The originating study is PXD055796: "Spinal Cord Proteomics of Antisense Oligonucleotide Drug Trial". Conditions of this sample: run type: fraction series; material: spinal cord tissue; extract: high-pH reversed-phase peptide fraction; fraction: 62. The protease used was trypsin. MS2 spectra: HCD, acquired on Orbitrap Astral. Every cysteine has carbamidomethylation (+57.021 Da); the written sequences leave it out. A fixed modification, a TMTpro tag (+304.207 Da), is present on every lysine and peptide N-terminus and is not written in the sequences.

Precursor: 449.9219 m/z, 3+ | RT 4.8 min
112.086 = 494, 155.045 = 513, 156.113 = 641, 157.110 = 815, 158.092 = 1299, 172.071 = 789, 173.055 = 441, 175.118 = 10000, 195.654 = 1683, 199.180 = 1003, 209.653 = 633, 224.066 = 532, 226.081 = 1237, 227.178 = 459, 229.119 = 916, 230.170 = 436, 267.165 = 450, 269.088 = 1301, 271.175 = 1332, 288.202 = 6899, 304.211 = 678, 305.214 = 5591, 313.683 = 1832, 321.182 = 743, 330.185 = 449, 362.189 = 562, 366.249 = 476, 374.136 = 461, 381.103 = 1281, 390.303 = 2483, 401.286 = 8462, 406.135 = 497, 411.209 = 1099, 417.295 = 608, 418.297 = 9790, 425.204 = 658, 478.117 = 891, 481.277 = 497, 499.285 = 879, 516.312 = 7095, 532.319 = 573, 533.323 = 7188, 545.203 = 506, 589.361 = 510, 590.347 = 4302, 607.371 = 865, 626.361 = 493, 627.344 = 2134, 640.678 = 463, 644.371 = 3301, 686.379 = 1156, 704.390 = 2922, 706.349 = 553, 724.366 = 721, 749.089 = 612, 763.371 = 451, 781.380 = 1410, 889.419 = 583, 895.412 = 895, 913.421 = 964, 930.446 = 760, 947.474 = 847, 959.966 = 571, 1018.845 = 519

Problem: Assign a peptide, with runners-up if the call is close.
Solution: LDGNQDLIR (confidence 99%)

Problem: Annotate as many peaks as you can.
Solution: y1 175.118; b1 418.297; y3 401.286; b2 533.323; y4 516.312; y2 288.202; tag ion 305.214; b3 590.347; y5 644.371; b4 704.390; a1 390.303; y5-NH3 627.344; y5-H2O++ 313.683; y2-NH3 271.175; y1-NH3 158.092; b4-H2O 686.379; internal DL 229.119; y4-NH3 499.285; b6 947.474; y1-H2O 157.110; internal GN 172.071; immonium R-NH3 112.086; y5-H2O 626.361; internal DG 173.055

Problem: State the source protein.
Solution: Isocitrate dehydrogenase [NADP], mitochondrial (IDH2, P48735), residues 385 to 393.

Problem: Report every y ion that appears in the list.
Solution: y1, y2, y3, y4 and y5.

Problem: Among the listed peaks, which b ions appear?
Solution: b1, b2, b3, b4 and b6.

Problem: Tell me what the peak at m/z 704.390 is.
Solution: Peak m/z 704.390 -> b4: the first 4 residues (LDGN), charge 1+.